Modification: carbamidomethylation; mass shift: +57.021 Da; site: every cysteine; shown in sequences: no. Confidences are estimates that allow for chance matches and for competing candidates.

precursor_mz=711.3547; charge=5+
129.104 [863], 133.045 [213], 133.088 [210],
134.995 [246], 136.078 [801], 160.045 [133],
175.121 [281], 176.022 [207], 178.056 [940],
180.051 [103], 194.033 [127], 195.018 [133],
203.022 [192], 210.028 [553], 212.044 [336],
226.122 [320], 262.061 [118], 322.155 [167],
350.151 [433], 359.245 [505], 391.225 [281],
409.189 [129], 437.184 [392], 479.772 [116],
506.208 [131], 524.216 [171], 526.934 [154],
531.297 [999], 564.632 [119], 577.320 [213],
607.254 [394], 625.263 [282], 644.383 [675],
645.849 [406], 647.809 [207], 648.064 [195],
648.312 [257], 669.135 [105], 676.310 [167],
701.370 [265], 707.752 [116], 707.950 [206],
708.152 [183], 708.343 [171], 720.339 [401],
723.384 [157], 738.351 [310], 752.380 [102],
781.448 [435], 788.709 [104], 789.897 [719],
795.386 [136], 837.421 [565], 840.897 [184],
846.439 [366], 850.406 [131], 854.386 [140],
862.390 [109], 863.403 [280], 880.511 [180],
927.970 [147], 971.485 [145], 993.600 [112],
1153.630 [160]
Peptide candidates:
- [Gln->pyro-Glu]-QTHSSTIVKPQSSSCSYICQHCLVHLGDIAR, 0.90
Elemental formula: C149H238N46O49S3
Monoisotopic mass: 3551.6708 Da
Mass error: +18.6 ppm
Share of listed intensity explained: 65%
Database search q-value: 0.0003
Labelled peaks:
129.104 [863] [n/a], 133.045 [213] [Imm-C(cam)], 133.088 [210] [n/a],
134.995 [246] [n/a], 136.078 [801] [Imm-Y], 160.045 [133] [n/a],
175.121 [281] [y1], 176.022 [207] [n/a], 178.056 [940] [n/a],
180.051 [103] [n/a], 194.033 [127] [n/a], 195.018 [133] [n/a],
203.022 [192] [n/a], 210.028 [553] [n/a], 212.044 [336] [n/a],
226.122 [320] [int PQ], 262.061 [118] [n/a], 322.155 [167] [a3],
350.151 [433] [b3], 359.245 [505] [y3], 391.225 [281] [y7^2],
409.189 [129] [a4], 437.184 [392] [b4], 479.772 [116] [n/a],
506.208 [131] [b5-18], 524.216 [171] [b5], 526.934 [154] [y13^3],
531.297 [999] [y5], 564.632 [119] [y14^3], 577.320 [213] [y10^2],
607.254 [394] [b6-18], 625.263 [282] [b6], 644.383 [675] [y6],
645.849 [406] [y11^2], 647.809 [207] [n/a], 648.064 [195] [n/a],
648.312 [257] [n/a], 669.135 [105] [n/a], 676.310 [167] [n/a],
701.370 [265] [y12-17^2], 707.752 [116] [precursor-18^5], 707.950 [206] [precursor-17^5],
708.152 [183] [precursor-17^5 13C], 708.343 [171] [n/a], 720.339 [401] [b7-18],
723.384 [157] [n/a], 738.351 [310] [b7], 752.380 [102] [n/a],
781.448 [435] [y7], 788.709 [104] [n/a], 789.897 [719] [y13^2],
795.386 [136] [n/a], 837.421 [565] [b8], 840.897 [184] [b16-18^2],
846.439 [366] [y14^2], 850.406 [131] [n/a], 854.386 [140] [n/a],
862.390 [109] [n/a], 863.403 [280] [y22^3], 880.511 [180] [y8],
927.970 [147] [y15^2], 971.485 [145] [y16^2], 993.600 [112] [y9],
1153.630 [160] [y10]

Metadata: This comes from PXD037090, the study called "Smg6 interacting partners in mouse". The sample was sourced from Mus musculus. Recorded for this sample: material: testis lysate; treatment: immunoprecipitation with anti-SMG7. Protease: trypsin. These are HCD spectra acquired on LTQ Orbitrap Elite.